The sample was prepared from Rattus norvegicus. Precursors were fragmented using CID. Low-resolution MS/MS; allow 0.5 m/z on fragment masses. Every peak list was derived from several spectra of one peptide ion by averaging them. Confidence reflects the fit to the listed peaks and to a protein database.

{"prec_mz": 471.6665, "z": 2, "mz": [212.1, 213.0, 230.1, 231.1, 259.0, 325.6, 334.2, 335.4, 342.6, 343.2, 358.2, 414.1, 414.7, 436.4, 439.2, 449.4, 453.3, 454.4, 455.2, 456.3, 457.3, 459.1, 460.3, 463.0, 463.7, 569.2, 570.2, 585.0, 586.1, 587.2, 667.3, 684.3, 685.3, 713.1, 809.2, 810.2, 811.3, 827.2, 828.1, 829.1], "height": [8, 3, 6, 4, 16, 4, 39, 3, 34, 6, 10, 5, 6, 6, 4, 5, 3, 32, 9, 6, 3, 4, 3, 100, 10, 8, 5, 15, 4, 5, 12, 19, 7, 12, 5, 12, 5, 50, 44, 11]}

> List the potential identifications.
C(+39.99)DPNDQNP (very high, 99%)

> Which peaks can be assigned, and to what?
y2 230.1, y3 358.2, y5 587.2, y6 684.3, b2 259.0, b5 585.0, b6 713.1, b7 827.2, y2-H2O 212.1, y5-H2O 569.2, y6-NH3 667.3, b7-H2O 809.2, b7-NH3 810.2, precursor-H2O^2 463.0, b5 isotope 586.1, y6 isotope 685.3, b7-NH3 isotope 811.3